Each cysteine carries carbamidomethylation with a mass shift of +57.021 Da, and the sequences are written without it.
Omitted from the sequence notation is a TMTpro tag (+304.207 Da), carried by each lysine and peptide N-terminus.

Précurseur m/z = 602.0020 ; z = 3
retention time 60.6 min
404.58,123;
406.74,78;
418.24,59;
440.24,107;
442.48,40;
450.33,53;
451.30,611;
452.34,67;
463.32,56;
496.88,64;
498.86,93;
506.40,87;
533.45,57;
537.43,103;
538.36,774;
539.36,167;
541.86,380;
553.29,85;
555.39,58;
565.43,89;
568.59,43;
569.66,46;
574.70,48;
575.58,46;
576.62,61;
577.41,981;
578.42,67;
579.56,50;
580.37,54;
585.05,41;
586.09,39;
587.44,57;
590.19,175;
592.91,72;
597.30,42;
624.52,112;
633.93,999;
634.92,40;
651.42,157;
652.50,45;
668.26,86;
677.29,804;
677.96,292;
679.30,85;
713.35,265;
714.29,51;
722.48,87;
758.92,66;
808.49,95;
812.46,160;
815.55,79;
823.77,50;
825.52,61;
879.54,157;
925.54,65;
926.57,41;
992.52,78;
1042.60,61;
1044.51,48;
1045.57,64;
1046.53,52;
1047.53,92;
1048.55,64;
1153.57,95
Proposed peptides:
- IFNEALVCHQIR	90%
Mods: only the fixed ones
Elemental formula: C74[13C]7H131N21[15N]2O21S
Calculated monoisotopic mass: 1802.9786 Da
Share of listed intensity explained: 21%
Bond coverage: 10 of 11
Source protein: Unconventional myosin-Ib (MYO1B, O43795)
Measured neutral mass: 1802.984 Da
Termini: one end was not made by the enzyme
Residues whose order the peaks leave open: H9-Q10
Explained peaks:
404.58,123 "n/a";
406.74,78 "y(6)^2";
418.24,59 "b(1)";
440.24,107 "b(5)^2";
442.48,40 "n/a";
450.33,53 "n/a";
451.30,611 "n/a";
452.34,67 "n/a";
463.32,56 "n/a";
496.88,64 "b(6)^2";
498.86,93 "y(8)^2";
506.40,87 "n/a";
533.45,57 "n/a";
537.43,103 "a(2) or b(7)-H2O^2";
538.36,774 "n/a";
539.36,167 "n/a";
541.86,380 "n/a";
553.29,85 "y(4)";
555.39,58 "n/a";
565.43,89 "b(2)";
568.59,43 "n/a";
569.66,46 "n/a";
574.70,48 "n/a";
575.58,46 "n/a";
576.62,61 "n/a";
577.41,981 "n/a";
578.42,67 "n/a";
579.56,50 "n/a";
580.37,54 "n/a";
585.05,41 "n/a";
586.09,39 "n/a";
587.44,57 "n/a";
590.19,175 "n/a";
592.91,72 "n/a";
597.30,42 "n/a";
624.52,112 "n/a";
633.93,999 "n/a";
634.92,40 "n/a";
651.42,157 "a(3)";
652.50,45 "n/a";
668.26,86 "n/a";
677.29,804 "n/a";
677.96,292 "n/a";
679.30,85 "b(3)";
713.35,265 "y(5)";
714.29,51 "y(5) iso1";
722.48,87 "n/a";
758.92,66 "b(10)^2";
808.49,95 "b(4)";
812.46,160 "y(6)";
815.55,79 "b(11)^2";
823.77,50 "n/a";
825.52,61 "n/a";
879.54,157 "b(5)";
925.54,65 "y(7)";
926.57,41 "y(7) iso1";
992.52,78 "b(6)";
1042.60,61 "n/a";
1044.51,48 "n/a";
1045.57,64 "n/a";
1046.53,52 "n/a";
1047.53,92 "n/a";
1048.55,64 "n/a";
1153.57,95 "n/a"

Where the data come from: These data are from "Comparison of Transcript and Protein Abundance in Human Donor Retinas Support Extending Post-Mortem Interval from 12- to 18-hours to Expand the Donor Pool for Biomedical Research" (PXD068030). The biological source of the sample is Homo sapiens. Conditions of this sample: material: retina (macular punch inferior to fovea); mixed in multiplex: post-mortem interval 12 h and 18 h, 7 donors; fraction: high pH fraction 30% acetonitrile. Peptides were generated by digestion with trypsin. MS instrument: Orbitrap Eclipse | fragmentation: CID. Fragment tolerance: 0.5 m/z.